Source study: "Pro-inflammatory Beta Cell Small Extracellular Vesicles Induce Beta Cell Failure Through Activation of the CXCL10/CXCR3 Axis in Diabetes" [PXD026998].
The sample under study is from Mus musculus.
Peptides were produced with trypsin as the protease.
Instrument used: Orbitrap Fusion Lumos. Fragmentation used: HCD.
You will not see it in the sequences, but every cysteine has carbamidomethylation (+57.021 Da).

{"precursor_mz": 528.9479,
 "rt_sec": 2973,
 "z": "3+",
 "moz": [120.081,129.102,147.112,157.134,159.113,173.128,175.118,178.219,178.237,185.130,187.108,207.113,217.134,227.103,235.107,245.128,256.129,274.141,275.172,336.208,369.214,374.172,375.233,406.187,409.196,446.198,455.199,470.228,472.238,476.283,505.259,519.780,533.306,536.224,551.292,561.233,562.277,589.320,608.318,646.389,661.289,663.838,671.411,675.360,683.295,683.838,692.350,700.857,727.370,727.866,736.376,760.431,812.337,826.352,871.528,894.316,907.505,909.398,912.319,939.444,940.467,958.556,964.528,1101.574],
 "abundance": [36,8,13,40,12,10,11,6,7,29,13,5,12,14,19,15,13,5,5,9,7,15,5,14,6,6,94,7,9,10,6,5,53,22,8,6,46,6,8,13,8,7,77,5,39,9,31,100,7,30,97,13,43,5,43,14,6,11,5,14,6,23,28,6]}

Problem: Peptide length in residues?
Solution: 15 residues.

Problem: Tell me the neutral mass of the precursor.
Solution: 1583.822 Da, calculated as (m/z − 1.00728) × 3.

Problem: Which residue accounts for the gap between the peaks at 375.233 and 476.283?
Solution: The separation is 101.050, consistent with threonine (T) at residue mass 101.048.

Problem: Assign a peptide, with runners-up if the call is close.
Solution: LAGQNHGFNLGTTVR, probability 0.99

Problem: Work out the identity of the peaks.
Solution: 700.857 -> y13++, 736.376 -> y14++, 533.306 -> y5, 157.134 -> a2, 120.081 -> F immonium, 692.350 -> y13-NH3++, 727.866 -> y14-NH3++, 185.130 -> b2, 964.528 -> y9, 939.444 -> b9, 646.389 -> y6, 760.431 -> y7, 175.118 -> y1, 476.283 -> y4, 551.292 -> y10++, 608.318 -> y11++, 727.370 -> y14-H2O++, 470.228 -> b9++, 663.838 -> y12-NH3++, 1101.574 -> y10, 907.505 -> y8, 375.233 -> y3
Probably mixed in: MPYECGSSLGVCAR [z=3] - 406.187 -> y3, 505.259 -> y4, 562.277 -> y5, 675.360 -> y6, 912.319 -> b8